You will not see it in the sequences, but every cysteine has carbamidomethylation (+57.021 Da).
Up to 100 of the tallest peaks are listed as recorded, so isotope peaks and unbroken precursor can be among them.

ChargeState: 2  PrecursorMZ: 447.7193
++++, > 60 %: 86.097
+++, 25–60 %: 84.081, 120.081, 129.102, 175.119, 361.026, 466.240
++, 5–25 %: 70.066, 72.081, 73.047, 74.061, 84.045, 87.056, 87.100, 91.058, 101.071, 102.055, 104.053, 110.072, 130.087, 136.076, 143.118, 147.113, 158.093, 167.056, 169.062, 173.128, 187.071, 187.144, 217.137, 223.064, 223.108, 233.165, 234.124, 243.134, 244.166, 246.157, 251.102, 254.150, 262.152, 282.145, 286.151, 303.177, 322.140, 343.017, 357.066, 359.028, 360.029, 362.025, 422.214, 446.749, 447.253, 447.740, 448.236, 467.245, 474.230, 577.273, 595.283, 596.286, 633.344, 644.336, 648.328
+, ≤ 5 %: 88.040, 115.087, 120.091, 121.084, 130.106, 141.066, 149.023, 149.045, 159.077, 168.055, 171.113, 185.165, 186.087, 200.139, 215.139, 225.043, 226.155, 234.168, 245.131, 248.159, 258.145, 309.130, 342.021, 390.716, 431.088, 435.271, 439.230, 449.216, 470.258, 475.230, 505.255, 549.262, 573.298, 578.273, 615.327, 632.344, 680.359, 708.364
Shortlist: {"EGLEYQR": 0.90}
Modified residues: none; Chemical formula: C38H59N11O14; Theoretical neutral mass: 893.4243 Da; Order not fixed by the main ion series: E1-G2
Fragment ions: y1 at 175.119, y2 at 303.177, y3 at 466.240, y4 at 595.283, y5 at 708.364, b2 at 187.071, y1-NH3 at 158.093, y2-NH3 at 286.151, y4-H2O at 577.273, b2-H2O at 169.062, b3-H2O at 282.145, a1 at 102.055, a2 at 159.077, E-H2O immonium at 84.045, L/I immonium at 86.097, Q immonium at 101.071, Y immonium at 136.076, L/I immonium isotope at 87.100, y3 isotope at 467.245, y4-H2O isotope at 578.273, y4 isotope at 596.286
Probably mixed in: SYAVPDSR (2+), giving b2 at 251.102, y2 at 262.152, b3 at 322.140, y4 at 474.230, y5 at 573.298, y6 at 644.336

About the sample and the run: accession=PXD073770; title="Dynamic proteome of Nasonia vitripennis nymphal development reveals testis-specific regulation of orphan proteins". Organism of origin: Nasonia vitripennis. The protease used was trypsin. Mass spectrometer: Q Exactive HF.